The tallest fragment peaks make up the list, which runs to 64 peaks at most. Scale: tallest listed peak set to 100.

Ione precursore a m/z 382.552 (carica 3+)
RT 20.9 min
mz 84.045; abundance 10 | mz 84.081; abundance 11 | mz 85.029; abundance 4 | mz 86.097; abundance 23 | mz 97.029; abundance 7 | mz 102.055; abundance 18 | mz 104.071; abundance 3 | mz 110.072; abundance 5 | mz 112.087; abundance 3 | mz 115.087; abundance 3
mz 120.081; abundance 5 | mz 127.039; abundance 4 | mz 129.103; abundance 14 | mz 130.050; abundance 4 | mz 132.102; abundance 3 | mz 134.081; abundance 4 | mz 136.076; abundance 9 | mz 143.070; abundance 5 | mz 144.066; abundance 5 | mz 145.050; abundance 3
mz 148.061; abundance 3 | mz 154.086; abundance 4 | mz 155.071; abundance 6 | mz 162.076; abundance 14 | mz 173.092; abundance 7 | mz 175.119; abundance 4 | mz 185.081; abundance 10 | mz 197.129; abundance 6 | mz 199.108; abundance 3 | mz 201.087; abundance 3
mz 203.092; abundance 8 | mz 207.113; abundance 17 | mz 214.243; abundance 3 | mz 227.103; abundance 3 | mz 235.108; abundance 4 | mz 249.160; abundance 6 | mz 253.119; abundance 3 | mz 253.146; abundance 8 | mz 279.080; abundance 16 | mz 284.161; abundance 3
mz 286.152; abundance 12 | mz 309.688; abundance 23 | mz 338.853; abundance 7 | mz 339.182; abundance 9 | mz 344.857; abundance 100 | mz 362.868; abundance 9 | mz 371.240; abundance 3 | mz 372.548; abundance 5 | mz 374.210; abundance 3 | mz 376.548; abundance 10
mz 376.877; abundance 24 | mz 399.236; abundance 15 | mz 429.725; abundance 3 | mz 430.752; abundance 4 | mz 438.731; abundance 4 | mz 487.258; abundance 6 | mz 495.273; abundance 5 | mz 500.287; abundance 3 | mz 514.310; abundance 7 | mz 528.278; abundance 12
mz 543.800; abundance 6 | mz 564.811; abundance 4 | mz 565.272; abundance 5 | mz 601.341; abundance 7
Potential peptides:
  RELESSRRL	0.99
Modifications: none | Monoisotopic mass: 1144.6313 Da | Explained intensity: 34% | Backbone bonds with an ion: 6 of 8 | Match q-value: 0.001 | Precursor neutral mass: 1144.634 Da
Fragment assignments: p-NH3(3+) at 376.877, imm(L/I) at 86.097, y5(2+) at 309.688, imm(E) at 102.055, b3 at 399.236, b4 at 528.278, b2 at 286.152, imm(E-H2O) at 84.045, p-H2O(3+) at 376.548, y5-NH3 at 601.341, y4-NH3 at 514.310, y8(2+) at 495.273, y7(2+) at 430.752, a4 at 500.287, a3 at 371.240, y6(2+) at 374.210, y1 at 132.102, imm(R-NH3) at 112.087, b7(2+) at 429.725

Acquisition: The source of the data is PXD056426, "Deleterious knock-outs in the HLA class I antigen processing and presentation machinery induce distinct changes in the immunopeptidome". The analysed material came from Homo sapiens. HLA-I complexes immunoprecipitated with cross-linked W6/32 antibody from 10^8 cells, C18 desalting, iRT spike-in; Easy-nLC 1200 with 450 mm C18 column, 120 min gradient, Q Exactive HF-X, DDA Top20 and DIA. The sample: strain: HAP1; material: cultured cells; extract: HLA class I immunopeptides (W6/32 immunoprecipitation). Protease digestion: not performed. Fragmentation was done with HCD.